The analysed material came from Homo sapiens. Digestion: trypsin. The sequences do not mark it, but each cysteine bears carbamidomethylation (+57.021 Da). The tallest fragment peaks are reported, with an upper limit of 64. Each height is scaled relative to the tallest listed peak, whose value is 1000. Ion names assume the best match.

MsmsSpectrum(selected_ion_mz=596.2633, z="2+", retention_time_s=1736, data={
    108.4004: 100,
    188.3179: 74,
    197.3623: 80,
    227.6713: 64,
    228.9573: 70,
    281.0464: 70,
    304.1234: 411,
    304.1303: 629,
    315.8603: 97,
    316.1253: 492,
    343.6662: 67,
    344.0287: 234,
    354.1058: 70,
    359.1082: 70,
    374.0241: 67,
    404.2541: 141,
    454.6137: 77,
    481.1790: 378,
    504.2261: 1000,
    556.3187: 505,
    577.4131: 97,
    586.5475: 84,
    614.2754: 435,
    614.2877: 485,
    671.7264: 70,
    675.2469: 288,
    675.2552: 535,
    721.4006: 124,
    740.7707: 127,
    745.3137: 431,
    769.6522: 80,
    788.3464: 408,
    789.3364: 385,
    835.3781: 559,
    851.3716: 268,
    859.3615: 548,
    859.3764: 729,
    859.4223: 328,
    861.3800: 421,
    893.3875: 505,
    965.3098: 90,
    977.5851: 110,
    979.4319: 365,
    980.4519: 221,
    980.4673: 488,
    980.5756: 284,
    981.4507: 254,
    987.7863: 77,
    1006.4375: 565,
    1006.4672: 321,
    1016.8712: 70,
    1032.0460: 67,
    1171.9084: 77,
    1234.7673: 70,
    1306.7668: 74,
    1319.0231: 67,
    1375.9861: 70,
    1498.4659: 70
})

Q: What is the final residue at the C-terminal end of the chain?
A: The residue is arginine (R).

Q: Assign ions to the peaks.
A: 675.2469 [y4], 788.3464 [y5], 859.3764 [y6], 1006.4375 [y7], 316.1253 [b3-17]

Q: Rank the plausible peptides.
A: NAFALY(+79.97)EQR, probability 99%

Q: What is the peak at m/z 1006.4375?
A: The signal at m/z 1006.4375 is annotated y7: the last 7 residues (FALYEQR), charge 1+.

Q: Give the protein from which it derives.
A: Pleckstrin homology domain-containing family H member 3 (PLEKHH3, Q7Z736), residues 444 to 452.

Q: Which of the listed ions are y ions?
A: y4, y5, y6 and y7.